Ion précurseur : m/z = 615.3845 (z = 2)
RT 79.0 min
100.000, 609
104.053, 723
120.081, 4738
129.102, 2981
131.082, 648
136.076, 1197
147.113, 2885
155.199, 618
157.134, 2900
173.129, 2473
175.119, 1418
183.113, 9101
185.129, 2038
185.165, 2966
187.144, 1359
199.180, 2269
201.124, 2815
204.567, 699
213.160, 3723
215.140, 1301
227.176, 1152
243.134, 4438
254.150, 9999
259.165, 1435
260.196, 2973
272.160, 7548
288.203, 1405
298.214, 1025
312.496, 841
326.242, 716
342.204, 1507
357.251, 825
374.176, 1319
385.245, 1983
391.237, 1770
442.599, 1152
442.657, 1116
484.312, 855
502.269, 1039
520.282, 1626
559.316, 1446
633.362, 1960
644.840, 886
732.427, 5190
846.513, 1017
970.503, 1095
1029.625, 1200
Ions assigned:
- y1 +K, 147.113
- y2 +L, 260.196
- y3 +M, 391.237
- y4 +E, 520.282
- y5 +L, 633.362
- y6 +V, 732.427
- y9 +ALI, 1029.625
- b2 +IS, 201.124
- b3 +A, 272.160
- b4 +L, 385.245
- y1-H2O, 129.102
- y4-H2O, 502.269
- b2-H2O, 183.113
- b3-H2O, 254.150
- a2, 173.129
- a4, 357.251
- internal AL-CO, 157.134
- internal AL, 185.129
- internal IV-CO, 185.165
- internal LI-CO, 199.180
- internal IV, 213.160
- internal LE-CO, 215.140
- internal LI, 227.176
- internal LE, 243.134
- internal ALI, 298.214
- internal LIV, 326.242
- internal VLE, 342.204
- internal LEM, 374.176
- M immonium, 104.053
Proposed sequence: ISALIVLEMLK [99%]
Chemical formula: C57H104N12O15S
Calculated mass: 1228.7465 Da
Error: +6.5 ppm
Share of listed intensity explained: 79%
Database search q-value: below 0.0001
Neutral mass: 1228.754 Da
Order not fixed by the main ion series: I1-S2

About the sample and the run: Conditions of this sample: material: cell pellet. The protease used was trypsin. Instrument: Q Exactive.